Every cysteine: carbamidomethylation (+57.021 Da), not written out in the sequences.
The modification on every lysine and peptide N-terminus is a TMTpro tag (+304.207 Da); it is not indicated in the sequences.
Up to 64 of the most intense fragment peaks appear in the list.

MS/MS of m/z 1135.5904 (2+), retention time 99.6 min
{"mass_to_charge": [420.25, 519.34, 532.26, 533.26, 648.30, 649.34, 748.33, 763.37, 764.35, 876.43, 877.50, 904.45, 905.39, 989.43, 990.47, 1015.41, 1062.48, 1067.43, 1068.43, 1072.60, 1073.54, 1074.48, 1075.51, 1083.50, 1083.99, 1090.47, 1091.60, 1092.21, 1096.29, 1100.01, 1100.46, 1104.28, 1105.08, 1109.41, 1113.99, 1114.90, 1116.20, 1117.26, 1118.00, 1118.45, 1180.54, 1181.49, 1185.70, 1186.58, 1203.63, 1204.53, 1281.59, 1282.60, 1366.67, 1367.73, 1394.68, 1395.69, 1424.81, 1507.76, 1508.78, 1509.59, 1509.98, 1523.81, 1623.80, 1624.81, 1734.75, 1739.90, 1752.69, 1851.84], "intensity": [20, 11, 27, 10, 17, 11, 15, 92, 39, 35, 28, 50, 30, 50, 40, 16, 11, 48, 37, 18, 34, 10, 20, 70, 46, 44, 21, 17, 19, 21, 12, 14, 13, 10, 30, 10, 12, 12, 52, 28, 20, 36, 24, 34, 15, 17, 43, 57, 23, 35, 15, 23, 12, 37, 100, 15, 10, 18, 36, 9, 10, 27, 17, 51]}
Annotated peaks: 532.26 -> y(4), 748.33 -> y(6), 904.45 -> y(8), 1067.43 -> y(9), 1180.54 -> y(10), 1281.59 -> y(11), 1394.68 -> y(12), 1507.76 -> y(13), 420.25 -> b(1), 519.34 -> b(2), 648.30 -> b(3), 763.37 -> b(4), 876.43 -> b(5), 989.43 -> b(6), 1090.47 -> b(7), 1203.63 -> b(8), 1366.67 -> b(9), 1623.80 -> b(12), 1734.75 -> y(15)-NH3, 1072.60 -> b(7)-H2O, 1185.70 -> b(8)-H2O, 1062.48 -> a(7), 1395.69 -> a(10), 533.26 -> y(4) M+1, 764.35 -> b(4) M+1, 905.39 -> y(8) M+1, 990.47 -> b(6) M+1, 1068.43 -> y(9) M+1, 1091.60 -> b(7) M+1, 1624.81 -> b(12) M+1
ID: DVEDLLTLYGVTDEVER (prob. 0.99)
Chemical formula: C93[13C]7H161N21[15N]2O36; Precursor error: +0.5 ppm; Matched intensity: 49%; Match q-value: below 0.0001; Protein's organism: Streptomyces formicae; Neutral mass: 2269.166 Da

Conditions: Species sampled: Streptomyces formicae. Experimental condition: material: whole-cell biomass; medium: SFM agar; time: 5 days growth. Peptides were generated by digestion with trypsin. The instrument in this experiment was Orbitrap Eclipse; ions were fragmented by CID. MS2 resolution: low (0.5 m/z tolerance).